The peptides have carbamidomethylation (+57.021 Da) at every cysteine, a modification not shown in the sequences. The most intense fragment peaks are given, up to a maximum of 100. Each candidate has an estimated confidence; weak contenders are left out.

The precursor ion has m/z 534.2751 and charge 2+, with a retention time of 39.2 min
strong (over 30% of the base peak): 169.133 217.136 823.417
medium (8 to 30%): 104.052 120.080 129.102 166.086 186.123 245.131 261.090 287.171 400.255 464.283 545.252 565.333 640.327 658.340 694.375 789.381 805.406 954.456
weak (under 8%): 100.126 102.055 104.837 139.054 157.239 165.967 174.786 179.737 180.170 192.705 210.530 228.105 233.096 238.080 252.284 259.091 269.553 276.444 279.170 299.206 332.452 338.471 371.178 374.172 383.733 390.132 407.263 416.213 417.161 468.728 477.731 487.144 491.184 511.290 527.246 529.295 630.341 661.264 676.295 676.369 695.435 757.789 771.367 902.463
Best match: IMEETGKIF (0.99)
Mods: none; Molecular formula: C48H78N10O15S; Calculated mass: 1066.5369 Da; Precursor mass error: -1.2 ppm; Intensity explained: 69%; Bond coverage: 8 of 8; From protein: Proliferation-associated protein 2G4 (PA2G4, Q9UQ80); Residues: 56-64; Taxon: Homo sapiens; Measured neutral mass: 1066.536 Da
Fragment matches: [(217.136, "a2+"), (823.417, "y7+"), (954.456, "y8+"), (245.131, "b2+"), (789.381, "b7+"), (287.171, "internal-TGK"), (166.086, "y1+"), (565.333, "y5+"), (694.375, "y6+"), (186.123, "internal-GK"), (805.406, "y7-H2O+"), (261.090, "internal-ME"), (120.080, "immonium F"), (104.052, "immonium M"), (400.255, "internal-TGKI"), (464.283, "y4+"), (233.096, "internal-ME-CO"), (407.263, "y3+"), (416.213, "internal-ETGK"), (676.369, "y6-H2O+"), (902.463, "b8+"), (279.170, "y2+"), (374.172, "b3+"), (390.132, "internal-MEE"), (259.091, "internal-EE"), (771.367, "b7-H2O+"), (299.206, "internal-GKI"), (477.731, "y8++"), (417.161, "internal-EETG"), (102.055, "immonium E"), (468.728, "y8-H2O++")]

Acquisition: Species sampled: Homo sapiens. The technique used to fragment the peptides was HCD.